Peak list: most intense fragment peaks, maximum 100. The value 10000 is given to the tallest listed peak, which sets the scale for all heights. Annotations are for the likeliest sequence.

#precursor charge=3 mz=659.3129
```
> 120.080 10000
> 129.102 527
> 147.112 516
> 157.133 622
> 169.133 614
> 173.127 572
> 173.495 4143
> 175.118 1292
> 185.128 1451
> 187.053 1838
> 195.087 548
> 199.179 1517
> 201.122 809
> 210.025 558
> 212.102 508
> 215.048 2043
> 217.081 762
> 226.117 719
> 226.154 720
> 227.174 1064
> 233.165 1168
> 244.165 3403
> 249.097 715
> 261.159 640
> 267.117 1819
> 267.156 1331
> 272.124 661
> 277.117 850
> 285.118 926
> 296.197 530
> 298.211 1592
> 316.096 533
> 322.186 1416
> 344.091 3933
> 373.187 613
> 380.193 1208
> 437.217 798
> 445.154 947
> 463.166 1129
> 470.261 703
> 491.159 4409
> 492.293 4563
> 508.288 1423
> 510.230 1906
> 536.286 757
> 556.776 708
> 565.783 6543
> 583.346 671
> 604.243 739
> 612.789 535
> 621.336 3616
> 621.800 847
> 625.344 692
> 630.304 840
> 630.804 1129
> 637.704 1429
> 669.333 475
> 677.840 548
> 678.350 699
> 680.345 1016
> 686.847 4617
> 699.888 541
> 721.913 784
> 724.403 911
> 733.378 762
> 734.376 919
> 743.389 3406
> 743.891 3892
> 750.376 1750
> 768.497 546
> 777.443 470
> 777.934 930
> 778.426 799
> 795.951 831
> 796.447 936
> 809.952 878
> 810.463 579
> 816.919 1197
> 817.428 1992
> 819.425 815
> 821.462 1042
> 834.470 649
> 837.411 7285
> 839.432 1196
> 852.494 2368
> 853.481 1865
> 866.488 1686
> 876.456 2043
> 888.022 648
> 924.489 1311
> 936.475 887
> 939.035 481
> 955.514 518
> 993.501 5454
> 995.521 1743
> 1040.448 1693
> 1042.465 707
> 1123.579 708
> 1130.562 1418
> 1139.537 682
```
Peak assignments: 175.12 (y1+), 322.19 (y2+), 492.29 (y4+), 621.34 (y5+), 750.38 (y6+), 837.41 (y7+), 936.48 (y8+), 993.50 (y9+), 1130.56 (y10+), 565.78 (y10++), 630.30 (y11++), 686.85 (y12++), 743.39 (y13++), 816.92 (y14++), 215.05 (b2+), 344.09 (b3+), 491.16 (b4+), 604.24 (b5+), 1040.45 (b9+), 556.78 (y10-H2O++), 677.84 (y12-H2O++), 734.38 (y13-H2O++), 187.05 (a2+), 316.10 (a3+), 463.17 (a4+), 195.09 (internal HG), 199.18 (internal IL-CO), 217.08 (internal SE), 227.17 (internal IL), 233.17 (internal FI-CO), 261.16 (internal FI), 277.12 (internal EF), 380.19 (internal LEH), 437.22 (internal LEHG), 120.08 (imm(F)), 630.80 (y11++ isotope), 743.89 (y13++ isotope), 817.43 (y14++ isotope)
Shortlist:
1. C[+39.9949]AEFILEHGVSEEGIFR, moderate, 75%
Neutral mass: 1974.917 Da

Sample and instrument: Organism: Mus musculus. Proteolytic enzyme: trypsin. Measured on Orbitrap Fusion Lumos (HCD).